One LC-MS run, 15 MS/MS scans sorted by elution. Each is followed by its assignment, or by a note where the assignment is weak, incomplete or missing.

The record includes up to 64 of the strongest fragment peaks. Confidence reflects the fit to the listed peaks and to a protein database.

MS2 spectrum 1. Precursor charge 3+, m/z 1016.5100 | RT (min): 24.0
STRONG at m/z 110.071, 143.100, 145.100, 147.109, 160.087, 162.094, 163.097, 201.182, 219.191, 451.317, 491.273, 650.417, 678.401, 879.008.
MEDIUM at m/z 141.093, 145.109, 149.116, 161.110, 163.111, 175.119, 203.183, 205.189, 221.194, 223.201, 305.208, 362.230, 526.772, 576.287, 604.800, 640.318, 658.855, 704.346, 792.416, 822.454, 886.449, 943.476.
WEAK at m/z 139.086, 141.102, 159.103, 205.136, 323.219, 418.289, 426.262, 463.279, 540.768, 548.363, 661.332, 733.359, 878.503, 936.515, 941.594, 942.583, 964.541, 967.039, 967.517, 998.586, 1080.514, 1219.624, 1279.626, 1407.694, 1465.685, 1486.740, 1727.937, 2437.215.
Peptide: (+304.21)-GEP(+15.99)GPQGHAGAQGPP(+15.99)GPP(+15.99)GINGSP(+15.99)GGK(+304.21)
Estimated confidence: 65%
Alternatives: something else, probability 35%
Peak labels:
491.27: b(2)
678.40: y(4)
451.32: y(1)
110.07: H immonium
362.23: b(1)
604.80: b(10)^2
658.86: y(11)^2
886.45: b(6)
822.45: y(6)
576.29: b(9)^2
943.48: b(7)
640.32: b(11)^2
792.42: y(14)^2
704.35: b(12)^2
540.77: b(8)^2
936.52: y(7)
1407.69: b(12)
661.33: b(4)
1279.63: b(11)
1080.51: b(8)
463.28: a(2)

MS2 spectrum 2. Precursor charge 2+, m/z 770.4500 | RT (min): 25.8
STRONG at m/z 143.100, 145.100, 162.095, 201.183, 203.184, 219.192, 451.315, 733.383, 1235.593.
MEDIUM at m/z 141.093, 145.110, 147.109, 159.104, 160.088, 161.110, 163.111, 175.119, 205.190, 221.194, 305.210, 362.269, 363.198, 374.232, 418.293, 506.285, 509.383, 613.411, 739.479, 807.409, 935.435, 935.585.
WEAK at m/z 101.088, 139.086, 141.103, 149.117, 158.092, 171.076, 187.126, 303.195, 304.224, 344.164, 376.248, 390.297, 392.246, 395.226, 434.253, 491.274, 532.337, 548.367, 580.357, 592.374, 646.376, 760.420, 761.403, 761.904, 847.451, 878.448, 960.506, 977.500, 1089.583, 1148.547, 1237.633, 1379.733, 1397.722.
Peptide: (+304.21)-LNNNSIEK(+304.21)
Estimated confidence: 85%
Alternatives: something else, probability 15%
Precursor error: -1.5 ppm; Order not fixed by the main ion series: none
Peak labels:
451.32: y(1)
418.29: b(1)
305.21: intact tag
580.36: y(2)
646.38: b(3)
847.45: b(5)
532.34: b(2)
760.42: b(4)
390.30: a(1)
1089.58: b(7)

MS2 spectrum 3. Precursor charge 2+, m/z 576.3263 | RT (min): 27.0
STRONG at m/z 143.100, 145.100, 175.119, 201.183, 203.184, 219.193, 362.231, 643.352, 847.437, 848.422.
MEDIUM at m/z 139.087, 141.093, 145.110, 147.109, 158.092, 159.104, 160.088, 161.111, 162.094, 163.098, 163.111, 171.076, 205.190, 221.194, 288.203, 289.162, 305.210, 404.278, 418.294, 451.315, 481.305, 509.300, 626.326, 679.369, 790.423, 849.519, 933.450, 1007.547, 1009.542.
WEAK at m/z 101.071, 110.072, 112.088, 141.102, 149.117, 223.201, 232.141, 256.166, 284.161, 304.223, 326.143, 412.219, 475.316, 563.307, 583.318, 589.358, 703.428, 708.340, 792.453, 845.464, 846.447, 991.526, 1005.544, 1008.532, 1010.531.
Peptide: (+304.21)-GFP(+15.99)GLQGR
Estimated confidence: 70%
Alternatives: something else, probability 30%
Peak labels:
362.23: b(1)
175.12: y(1)
643.35: y(6)
305.21: intact tag
481.31: a(2)
509.30: b(2)
679.37: b(4)
158.09: y(1)-NH3
790.42: y(7)
626.33: y(6)-NH3
112.09: R-NH3 immonium
232.14: y(2)
792.45: b(5)
101.07: Q immonium

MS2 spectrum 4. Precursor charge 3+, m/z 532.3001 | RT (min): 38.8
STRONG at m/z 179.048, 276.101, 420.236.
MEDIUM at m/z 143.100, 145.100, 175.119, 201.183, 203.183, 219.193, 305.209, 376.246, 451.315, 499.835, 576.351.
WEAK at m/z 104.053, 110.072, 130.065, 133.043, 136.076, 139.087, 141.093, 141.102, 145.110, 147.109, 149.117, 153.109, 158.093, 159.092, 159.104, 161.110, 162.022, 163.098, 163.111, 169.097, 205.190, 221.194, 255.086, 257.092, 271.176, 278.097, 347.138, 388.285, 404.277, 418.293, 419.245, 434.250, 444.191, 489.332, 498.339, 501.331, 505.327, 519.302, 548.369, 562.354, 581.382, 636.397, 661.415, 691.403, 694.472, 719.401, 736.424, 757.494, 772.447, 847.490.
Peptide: (+304.21)-DIWK(+304.21)PAPC(+57.02)
Estimated confidence: 99%
Precursor error: -0.9 ppm; Order not fixed by the main ion series: I2-W3
Peak labels:
276.10: y(2)
420.24: b(1)
179.05: y(1)
576.35: b(4)^2
159.09: W immonium
719.40: b(3)
505.33: a(2)
133.04: C(cam) immonium
444.19: y(4)
691.40: a(3)
347.14: y(3)

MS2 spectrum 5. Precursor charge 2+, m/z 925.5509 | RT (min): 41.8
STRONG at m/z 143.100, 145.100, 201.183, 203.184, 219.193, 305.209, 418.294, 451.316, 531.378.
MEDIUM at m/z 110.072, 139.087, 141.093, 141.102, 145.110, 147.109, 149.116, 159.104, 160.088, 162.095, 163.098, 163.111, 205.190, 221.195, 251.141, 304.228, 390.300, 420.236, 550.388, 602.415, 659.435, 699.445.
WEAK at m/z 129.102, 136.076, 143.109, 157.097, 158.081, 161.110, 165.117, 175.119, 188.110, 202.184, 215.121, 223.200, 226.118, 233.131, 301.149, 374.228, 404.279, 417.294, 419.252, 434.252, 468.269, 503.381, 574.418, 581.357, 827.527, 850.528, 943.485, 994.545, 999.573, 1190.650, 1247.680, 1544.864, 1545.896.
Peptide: (+304.21)-ILAGPAGDSNVVK(+304.21) isolated at M+1
Estimated confidence: 99%
Order not fixed by the main ion series: P5-A6, G7-D8, S9-V11
Peak labels:
418.29: b(1)
451.32: y(1)
531.38: b(2)
305.21: intact tag
602.42: b(3)
390.30: a(1)
550.39: y(2)
659.44: b(4)
503.38: a(2)
850.53: y(5)
1190.65: y(9)
1247.68: y(10)
827.53: b(6)
999.57: b(8)
574.42: a(3)
226.12: int AGP
301.15: int SNV

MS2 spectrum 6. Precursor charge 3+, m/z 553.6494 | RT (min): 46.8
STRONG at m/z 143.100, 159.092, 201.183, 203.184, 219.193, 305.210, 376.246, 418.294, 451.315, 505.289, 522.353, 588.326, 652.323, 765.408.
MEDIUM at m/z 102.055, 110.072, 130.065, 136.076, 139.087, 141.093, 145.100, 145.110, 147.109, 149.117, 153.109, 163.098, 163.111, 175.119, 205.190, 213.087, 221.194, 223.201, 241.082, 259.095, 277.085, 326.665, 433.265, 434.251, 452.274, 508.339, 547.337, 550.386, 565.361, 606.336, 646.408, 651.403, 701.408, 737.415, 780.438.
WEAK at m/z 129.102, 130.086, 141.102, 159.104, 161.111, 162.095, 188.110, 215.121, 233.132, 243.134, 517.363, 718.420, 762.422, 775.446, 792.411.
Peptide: (+304.21)-AEM(+15.99)LLEEAK(+304.21) isolated at M+1
Estimated confidence: 99%
Order not fixed by the main ion series: none
Peak labels:
451.32: y(1)
652.32: b(3)
505.29: b(2)
376.25: b(1)
765.41: b(4)
588.33: b(3)-CH4SO
522.35: y(2)
305.21: intact tag
102.06: E immonium
737.42: a(4)
780.44: y(4)
701.41: b(4)-CH4SO
762.42: y(4)-H2O

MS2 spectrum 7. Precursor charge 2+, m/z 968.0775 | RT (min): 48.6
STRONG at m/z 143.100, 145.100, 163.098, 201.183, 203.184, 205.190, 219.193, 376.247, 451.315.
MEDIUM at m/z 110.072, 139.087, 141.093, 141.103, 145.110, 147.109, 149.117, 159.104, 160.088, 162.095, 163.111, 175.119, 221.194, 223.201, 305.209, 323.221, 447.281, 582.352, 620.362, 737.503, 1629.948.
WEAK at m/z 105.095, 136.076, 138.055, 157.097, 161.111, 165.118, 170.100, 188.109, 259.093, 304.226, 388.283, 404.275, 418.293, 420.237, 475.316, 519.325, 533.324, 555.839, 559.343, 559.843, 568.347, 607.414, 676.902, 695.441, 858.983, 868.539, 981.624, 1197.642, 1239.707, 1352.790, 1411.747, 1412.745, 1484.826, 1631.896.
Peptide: (+304.21)-K(+304.21)MLEEIMK(+304.21) isolated at M+1
Estimated confidence: 90%
Order not fixed by the main ion series: none
Peak labels:
451.32: y(1)
305.21: intact tag
737.50: b(1)
620.36: b(5)^2
582.35: y(2)
868.54: b(2)
1239.71: b(5)
1197.64: y(7)
981.62: b(3)
555.84: b(4)^2
1352.79: b(6)
676.90: b(6)^2
695.44: y(3)

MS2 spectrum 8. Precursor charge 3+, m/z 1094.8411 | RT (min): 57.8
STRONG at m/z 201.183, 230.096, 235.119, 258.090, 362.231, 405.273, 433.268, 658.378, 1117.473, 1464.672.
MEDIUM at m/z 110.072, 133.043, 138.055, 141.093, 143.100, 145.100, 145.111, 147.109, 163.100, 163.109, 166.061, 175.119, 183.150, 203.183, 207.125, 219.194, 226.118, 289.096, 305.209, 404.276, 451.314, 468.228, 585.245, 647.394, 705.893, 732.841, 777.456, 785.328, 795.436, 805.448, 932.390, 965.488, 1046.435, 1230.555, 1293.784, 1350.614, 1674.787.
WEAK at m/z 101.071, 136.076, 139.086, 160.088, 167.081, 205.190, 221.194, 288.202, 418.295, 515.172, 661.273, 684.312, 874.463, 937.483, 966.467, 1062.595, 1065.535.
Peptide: (+304.21)-GAPQFC(+57.02)QPC(+57.02)PC(+57.02)PLPHLANFAESC(+57.02)YR isolated at M+1
Estimated confidence: 99%
Order not fixed by the main ion series: P3-Q4, Q7-C9, P10-C11, P12-L13, A20-E21, S22-Y24
Peak labels:
433.27: b(2)
362.23: b(1)
258.09: int PC(+57.02)
235.12: int PH
405.27: a(2)
658.38: b(4)
230.10: int PC(+57.02)-CO
1464.67: y(12)
1117.47: y(9)
110.07: H immonium
585.25: y(4)
226.12: int PQ
1230.56: y(10)
805.45: b(5)
175.12: y(1)
133.04: C(cam) immonium
1046.44: y(8)
207.13: int PH-CO
932.39: y(7)
732.84: y(12)^2
289.10: int C(+57.02)Q
965.49: b(6)
1350.61: b(9)
777.46: a(5)
785.33: y(6)
468.23: int PC(+57.02)PL
1674.79: y(14)
515.17: int PC(+57.02)PC(+57.02)
136.08: Y immonium
661.27: int PQFC(+57.02)Q
966.47: y(16)^2
101.07: Q immonium
937.48: a(6)
684.31: y(11)^2

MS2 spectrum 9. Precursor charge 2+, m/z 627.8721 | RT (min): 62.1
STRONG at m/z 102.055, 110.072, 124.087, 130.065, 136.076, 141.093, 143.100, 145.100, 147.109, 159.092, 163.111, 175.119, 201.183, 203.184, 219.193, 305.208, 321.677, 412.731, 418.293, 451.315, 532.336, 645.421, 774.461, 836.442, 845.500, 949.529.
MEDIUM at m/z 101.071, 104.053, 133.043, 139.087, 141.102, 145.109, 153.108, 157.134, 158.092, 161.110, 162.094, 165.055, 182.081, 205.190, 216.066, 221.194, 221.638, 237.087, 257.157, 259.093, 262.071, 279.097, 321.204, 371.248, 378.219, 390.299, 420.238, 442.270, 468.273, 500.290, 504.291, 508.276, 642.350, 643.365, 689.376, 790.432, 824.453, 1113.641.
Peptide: (+304.21)-LFC(+57.02)LQLR isolated at M+1
Estimated confidence: 90%
Order not fixed by the main ion series: C3-L6
Peak labels:
418.29: b(1)
949.53: b(5)-NH3
175.12: y(1)
836.44: y(6)
689.38: y(5)
101.07: Q immonium
158.09: y(1)-NH3
390.30: a(1)
133.04: C(cam) immonium

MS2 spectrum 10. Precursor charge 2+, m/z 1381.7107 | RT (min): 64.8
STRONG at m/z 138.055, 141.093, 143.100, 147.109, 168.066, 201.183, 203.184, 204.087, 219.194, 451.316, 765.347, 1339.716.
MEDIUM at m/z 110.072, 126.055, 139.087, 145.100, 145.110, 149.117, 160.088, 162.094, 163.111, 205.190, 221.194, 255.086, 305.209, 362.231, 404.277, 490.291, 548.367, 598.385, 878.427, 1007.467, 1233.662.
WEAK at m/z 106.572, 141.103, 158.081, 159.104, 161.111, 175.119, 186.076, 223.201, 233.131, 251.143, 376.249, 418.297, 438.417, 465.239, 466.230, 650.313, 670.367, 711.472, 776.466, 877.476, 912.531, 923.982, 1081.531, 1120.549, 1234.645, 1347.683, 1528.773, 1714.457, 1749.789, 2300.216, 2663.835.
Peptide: (+304.21)-GQC(+57.02)DLELINVC(+57.02)NENSLFK(+304.21) isolated at M+1
Estimated confidence: 99%
Order not fixed by the main ion series: V10-E13, N14-S15
Peak labels:
451.32: y(1)
765.35: b(4)
305.21: intact tag
1007.47: b(6)
362.23: b(1)
490.29: b(2)
598.39: y(2)
1233.66: b(8)
878.43: b(5)
1120.55: b(7)
1347.68: b(9)
912.53: y(5)
1528.77: y(10)
650.31: b(3)
711.47: y(3)

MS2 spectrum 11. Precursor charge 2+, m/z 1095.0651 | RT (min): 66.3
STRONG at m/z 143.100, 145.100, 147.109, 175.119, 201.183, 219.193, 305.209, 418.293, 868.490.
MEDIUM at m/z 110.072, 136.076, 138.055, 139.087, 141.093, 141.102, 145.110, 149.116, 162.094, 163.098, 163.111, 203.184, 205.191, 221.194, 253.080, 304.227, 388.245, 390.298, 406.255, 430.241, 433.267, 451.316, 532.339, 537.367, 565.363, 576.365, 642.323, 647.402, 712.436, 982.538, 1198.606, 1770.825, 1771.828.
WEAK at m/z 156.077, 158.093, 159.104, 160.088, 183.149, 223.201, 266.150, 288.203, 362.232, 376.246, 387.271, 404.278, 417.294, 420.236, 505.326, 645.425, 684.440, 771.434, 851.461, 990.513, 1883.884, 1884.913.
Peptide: (+304.21)-IFFYDSENPPASEVLR isolated at M+1
Estimated confidence: 99%
Order not fixed by the main ion series: Y4-D5, S6-E7, P10-E13
Peak labels:
418.29: b(1)
175.12: y(1)
868.49: y(8)
565.36: b(2)
390.30: a(1)
1198.61: y(11)
1771.83: y(15) M+1
982.54: y(9)
136.08: Y immonium
537.37: a(2)
712.44: b(3)
1770.83: y(15)
684.44: a(3)
990.51: b(5)
288.20: y(2)
851.46: y(8)-NH3
1883.88: b(14)-NH3
387.27: y(3)
266.15: int PPA
771.43: y(7)
158.09: y(1)-NH3

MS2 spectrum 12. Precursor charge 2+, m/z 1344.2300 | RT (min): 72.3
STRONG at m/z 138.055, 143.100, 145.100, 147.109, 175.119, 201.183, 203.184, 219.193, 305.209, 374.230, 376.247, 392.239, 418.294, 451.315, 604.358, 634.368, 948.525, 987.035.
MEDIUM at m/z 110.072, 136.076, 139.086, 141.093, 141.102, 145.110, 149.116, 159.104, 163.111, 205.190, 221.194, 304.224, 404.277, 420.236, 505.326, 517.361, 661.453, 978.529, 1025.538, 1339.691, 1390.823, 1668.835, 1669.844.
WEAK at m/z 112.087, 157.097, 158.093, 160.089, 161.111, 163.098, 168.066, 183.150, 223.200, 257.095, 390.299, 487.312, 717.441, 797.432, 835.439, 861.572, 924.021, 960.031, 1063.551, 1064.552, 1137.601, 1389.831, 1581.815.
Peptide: (+304.21)-AIDIYEQVGTNAMDSPLLK(+304.21) isolated at M+1
Estimated confidence: 60%
Alternatives: something else, probability 40%
Peak labels:
451.32: y(1)
376.25: b(1)
604.36: b(3)
305.21: intact tag
136.08: Y immonium
717.44: b(4)
1137.60: b(7)
861.57: y(5)

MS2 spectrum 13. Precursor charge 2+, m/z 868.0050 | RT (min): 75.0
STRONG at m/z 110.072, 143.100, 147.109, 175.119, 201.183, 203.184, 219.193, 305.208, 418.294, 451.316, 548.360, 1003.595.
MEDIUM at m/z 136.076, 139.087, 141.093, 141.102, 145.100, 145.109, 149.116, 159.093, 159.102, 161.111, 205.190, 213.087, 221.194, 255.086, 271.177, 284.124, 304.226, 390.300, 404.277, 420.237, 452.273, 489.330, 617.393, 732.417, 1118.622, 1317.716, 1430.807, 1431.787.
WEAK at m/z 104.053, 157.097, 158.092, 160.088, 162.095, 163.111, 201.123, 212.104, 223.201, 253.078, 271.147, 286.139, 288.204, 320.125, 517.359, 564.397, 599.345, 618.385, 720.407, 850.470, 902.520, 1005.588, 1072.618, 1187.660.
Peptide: (+304.21)-IAQN(+0.98)GILGDFIIR
Estimated confidence: 99%
Precursor error: -1.6 ppm; Order not fixed by the main ion series: G5-I6, F10-I11
Peak labels:
548.36: y(4)
418.29: b(1)
1003.60: y(9)
175.12: y(1)
489.33: b(2)
732.42: b(4)
1118.62: y(10)
1317.72: y(12)
390.30: a(1)
617.39: b(3)
271.18: y(2)-NH3
720.41: y(6)
1187.66: b(9)
158.09: y(1)-NH3
320.13: int GDF
1072.62: b(8)
286.14: int N(+0.98)GI
902.52: b(6)
288.20: y(2)

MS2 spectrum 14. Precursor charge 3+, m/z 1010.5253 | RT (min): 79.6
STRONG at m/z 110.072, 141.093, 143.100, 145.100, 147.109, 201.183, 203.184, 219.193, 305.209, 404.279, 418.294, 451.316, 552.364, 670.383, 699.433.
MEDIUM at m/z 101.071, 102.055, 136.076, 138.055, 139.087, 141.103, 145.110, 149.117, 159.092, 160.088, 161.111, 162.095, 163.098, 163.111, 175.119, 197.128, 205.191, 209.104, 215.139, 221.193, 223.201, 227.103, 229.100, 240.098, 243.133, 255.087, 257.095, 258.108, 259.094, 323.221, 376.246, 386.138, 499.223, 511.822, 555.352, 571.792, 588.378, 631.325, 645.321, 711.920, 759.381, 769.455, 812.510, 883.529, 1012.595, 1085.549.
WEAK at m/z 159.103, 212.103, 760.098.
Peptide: (+304.21)-LHDVNSDGFLDEQELEALFTK(+304.21) isolated at M+1
Estimated confidence: 95%
Order not fixed by the main ion series: N5-D7, L10-D11, E12-L15, E16-A17
Peak labels:
451.32: y(1)
110.07: H immonium
418.29: b(1)
699.43: y(3)
552.36: y(2)
670.38: b(3)
571.79: b(8)^2
759.38: b(11)^2
645.32: b(9)^2
102.06: E immonium
812.51: y(4)
555.35: b(2)
1085.55: b(7)
101.07: Q immonium
769.46: b(4)
1012.60: y(6)

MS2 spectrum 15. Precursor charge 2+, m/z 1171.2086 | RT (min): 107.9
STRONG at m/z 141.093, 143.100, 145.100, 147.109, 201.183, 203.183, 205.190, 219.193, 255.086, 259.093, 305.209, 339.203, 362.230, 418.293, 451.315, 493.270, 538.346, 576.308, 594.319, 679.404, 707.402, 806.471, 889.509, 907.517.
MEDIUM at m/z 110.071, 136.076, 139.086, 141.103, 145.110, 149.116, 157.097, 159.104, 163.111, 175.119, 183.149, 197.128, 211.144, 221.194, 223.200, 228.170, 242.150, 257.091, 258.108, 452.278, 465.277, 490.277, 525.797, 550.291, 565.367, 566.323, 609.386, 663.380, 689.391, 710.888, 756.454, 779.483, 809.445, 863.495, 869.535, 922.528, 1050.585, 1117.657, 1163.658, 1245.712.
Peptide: (+304.21)-GMTLVTPLQLLLFASK(+304.21) isolated at M+1
Estimated confidence: 99%
Order not fixed by the main ion series: P7-L8
Peak labels:
707.40: b(4)
362.23: b(1)
806.47: b(5)
907.52: b(6)
594.32: b(3)
339.20: int PLQ
493.27: b(2)
451.32: y(1)
538.35: y(2)
889.51: b(6)-H2O
576.31: b(3)-H2O
679.40: a(4)
305.21: intact tag
465.28: a(2)
609.39: y(3)
689.39: b(4)-H2O
756.45: y(4)
869.54: y(5)
565.37: int PLQLL
1117.66: b(8)
566.32: a(3)
1245.71: b(9)

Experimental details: Source organism: Homo sapiens. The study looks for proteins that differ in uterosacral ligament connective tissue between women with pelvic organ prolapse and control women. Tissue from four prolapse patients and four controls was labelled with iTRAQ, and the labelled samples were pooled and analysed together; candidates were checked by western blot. The sample: material: uterosacral ligament connective tissue. The proteins were cleaved with trypsin. Instrument for these spectra: Q Exactive.